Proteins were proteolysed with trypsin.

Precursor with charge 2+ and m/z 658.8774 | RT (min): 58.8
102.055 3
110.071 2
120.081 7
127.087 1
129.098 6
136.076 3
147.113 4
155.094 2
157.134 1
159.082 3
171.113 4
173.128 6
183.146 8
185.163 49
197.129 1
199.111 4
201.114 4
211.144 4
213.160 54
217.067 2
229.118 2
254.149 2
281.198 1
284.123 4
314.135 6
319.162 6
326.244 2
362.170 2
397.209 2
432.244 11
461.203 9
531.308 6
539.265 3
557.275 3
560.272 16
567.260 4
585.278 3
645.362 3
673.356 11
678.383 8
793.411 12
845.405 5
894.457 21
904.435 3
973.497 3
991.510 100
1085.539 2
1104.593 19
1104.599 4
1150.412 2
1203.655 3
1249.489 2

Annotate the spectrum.
147.113 y1 +K
319.162 y3 +GD
432.244 y4 +I
531.308 y5 +V
678.383 y6 +F
793.411 y7 +D
397.209 y7++
894.457 y8 +T
991.510 y9 +P
1104.593 y10 +L
1203.655 y11 +V
213.160 b2 +IV
326.244 b3 +L
973.497 y9-H2O
185.163 a2
171.113 IG internal
211.144 LP internal
314.135 PTD internal
362.170 DFV internal
461.203 PTDF internal
560.272 PTDFV internal
673.356 PTDFVI internal
120.081 Imm-F

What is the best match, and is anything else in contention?
IVLPTDFVIGDK (prob. 0.99)

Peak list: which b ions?
b2 and b3.

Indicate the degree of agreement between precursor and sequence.
The mass error is +1.1 ppm, as the calculated m/z is 658.8767.

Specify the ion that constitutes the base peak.
The peak at m/z 991.510 belongs to y9, i.e. the last 9 residues (PTDFVIGDK), charge 1+.

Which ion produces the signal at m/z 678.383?
m/z: 678.383 | Ion: y6 | Description: the last 6 residues (FVIGDK), charge 1+